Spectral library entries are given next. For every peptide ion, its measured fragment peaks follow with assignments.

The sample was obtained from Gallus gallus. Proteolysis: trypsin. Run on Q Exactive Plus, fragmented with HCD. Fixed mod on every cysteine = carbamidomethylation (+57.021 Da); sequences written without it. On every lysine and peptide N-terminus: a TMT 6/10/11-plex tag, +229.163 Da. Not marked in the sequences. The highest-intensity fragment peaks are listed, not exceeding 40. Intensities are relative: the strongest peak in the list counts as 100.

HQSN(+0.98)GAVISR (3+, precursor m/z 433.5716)
101.071 45 (imm Q)
110.072 25 (imm H)
112.087 8 (imm R-NH3)
158.093 13 (y1-NH3)
170.121 39
175.119 39 (y1)
175.156 10
184.118 27 (b1++)
192.632 34
199.071 9
228.134 10 (GAV internal)
230.170 60 (tag ion)
234.151 9
245.123 18 (y2-NH3)
248.147 33 (b2++)
262.151 24 (y2)
268.662 9
269.152 15
282.658 13 (b3-H2O++)
283.149 11 (b3-NH3++)
291.664 16 (b3++)
317.167 8
339.234 21 (a1)
340.664 10 (b4-NH3++)
349.179 8 (b4++)
358.208 11 (y3-NH3)
367.229 100 (b1)
367.700 7
369.728 7
375.235 45 (y3)
413.204 7 (b6++)
474.303 33 (y4)
495.287 11 (b2)
514.296 9
545.340 19 (y5)
602.361 66 (y6)
709.351 7
710.358 7
717.388 24 (y7)
804.421 17 (y8)
Posterior probability: 0.99